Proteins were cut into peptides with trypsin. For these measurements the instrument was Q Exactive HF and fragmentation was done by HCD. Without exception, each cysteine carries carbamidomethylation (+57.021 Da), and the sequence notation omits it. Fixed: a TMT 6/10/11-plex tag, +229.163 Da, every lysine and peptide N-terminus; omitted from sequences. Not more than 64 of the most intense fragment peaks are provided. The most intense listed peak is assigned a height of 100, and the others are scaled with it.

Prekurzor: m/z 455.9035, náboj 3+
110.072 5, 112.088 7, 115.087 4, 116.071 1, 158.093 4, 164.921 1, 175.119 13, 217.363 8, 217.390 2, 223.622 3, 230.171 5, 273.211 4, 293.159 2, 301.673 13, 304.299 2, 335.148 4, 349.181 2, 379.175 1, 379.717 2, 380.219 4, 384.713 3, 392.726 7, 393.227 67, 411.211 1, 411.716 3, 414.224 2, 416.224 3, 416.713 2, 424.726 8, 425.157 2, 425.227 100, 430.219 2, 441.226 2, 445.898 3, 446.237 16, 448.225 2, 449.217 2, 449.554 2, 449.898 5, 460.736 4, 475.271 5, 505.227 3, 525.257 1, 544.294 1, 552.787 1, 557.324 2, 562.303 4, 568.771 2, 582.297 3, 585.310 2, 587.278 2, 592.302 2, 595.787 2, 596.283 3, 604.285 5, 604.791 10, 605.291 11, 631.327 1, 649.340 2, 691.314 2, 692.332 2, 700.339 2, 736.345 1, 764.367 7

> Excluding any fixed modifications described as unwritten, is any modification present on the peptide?
Modifications to report: none.

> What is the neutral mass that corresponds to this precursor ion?
The calculation (m/z − 1.00728) × 3 returns 1364.689 Da.

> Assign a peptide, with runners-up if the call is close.
STGSSDRPSSR
Confidence in the match: almost certain
Not ruled out: none

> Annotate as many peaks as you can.
112.088 (immonium R-NH3) | 158.093 (y_1-NH3+) | 175.119 (y_1+) | 223.622 (y_4++) | 230.171 (whole tag) | 293.159 (y_5-NH3++) | 301.673 (y_5++) | 349.181 (y_3+) | 446.237 (y_4+) | 449.898 (prec-H2O+++) | 460.736 (b_7++) | 475.271 (b_3+) | 525.257 (y_10++) | 544.294 (b_4-H2O+) | 552.787 (b_9++) | 562.303 (b_4+) | 585.310 (y_5-NH3+) | 587.278 (b_10-H2O++) | 596.283 (b_10++) | 631.327 (b_5-H2O+) | 649.340 (b_5+) | 700.339 (y_6-NH3+) | 764.367 (b_6+)

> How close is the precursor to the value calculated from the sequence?
Using the theoretical m/z of 455.9022, one obtains an error of +2.9 ppm.